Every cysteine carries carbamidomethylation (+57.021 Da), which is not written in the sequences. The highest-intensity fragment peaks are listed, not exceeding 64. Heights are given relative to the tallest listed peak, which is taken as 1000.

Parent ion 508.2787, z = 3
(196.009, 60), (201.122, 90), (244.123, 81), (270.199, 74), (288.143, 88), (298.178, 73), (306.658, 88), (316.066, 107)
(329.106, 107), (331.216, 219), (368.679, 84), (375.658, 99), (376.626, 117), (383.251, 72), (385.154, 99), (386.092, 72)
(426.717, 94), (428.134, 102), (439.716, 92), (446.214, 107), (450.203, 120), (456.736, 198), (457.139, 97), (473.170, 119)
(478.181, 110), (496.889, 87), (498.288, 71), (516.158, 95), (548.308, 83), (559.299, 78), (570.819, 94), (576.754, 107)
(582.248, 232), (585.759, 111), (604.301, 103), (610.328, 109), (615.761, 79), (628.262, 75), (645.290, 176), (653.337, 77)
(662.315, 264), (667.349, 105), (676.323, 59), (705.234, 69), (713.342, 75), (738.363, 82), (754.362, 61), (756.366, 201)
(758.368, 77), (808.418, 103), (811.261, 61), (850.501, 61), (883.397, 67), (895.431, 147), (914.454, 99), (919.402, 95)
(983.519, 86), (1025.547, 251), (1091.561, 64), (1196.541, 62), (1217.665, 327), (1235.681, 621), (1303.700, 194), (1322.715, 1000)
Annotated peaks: y2 +RR 331.216 | y4++ +ED 288.143 | y5 +S 662.315 | y7++ +HL 456.736 | y8 +L 1025.547 | y10 +PL 1235.681 | y11 +S 1322.715 | b2 +TV 201.122 | b5 +SPL 498.288 | y5-NH3 645.290 | y6-NH3 758.368 | y7-NH3 895.431 | y10-H2O 1217.665 | y11-NH3++ 653.337
Interpretation: TVSPLLHLSEDRR
Probability correct: 99%
PTMs: none | Elemental formula: C65H111N21O21 | Calculated mass: 1521.8263 Da | Precursor mass error: -7.9 ppm | Bonds covered: 7 of 12 | Protein: B box and SPRY domain-containing protein (Bspry, Q80YW5) | Organism: Mus musculus | Observed mass: 1521.814 Da | Order not shown by the fragments: T1-V2, P4-L5, H7-L8, E10-D11

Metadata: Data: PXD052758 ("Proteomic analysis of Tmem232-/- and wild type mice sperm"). Species sampled: Mus musculus. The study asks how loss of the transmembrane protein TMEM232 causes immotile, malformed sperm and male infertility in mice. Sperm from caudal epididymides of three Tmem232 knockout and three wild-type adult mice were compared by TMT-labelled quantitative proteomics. Sample details: material: sperm from caudal epididymis; time: 8 weeks old; multiplexed genotypes: Tmem232 knockout and wild type. The proteins were cleaved with trypsin. Recorded on timsTOF Pro. Fragment m/z values are singly charged equivalents where a charge could be assigned, and as recorded otherwise.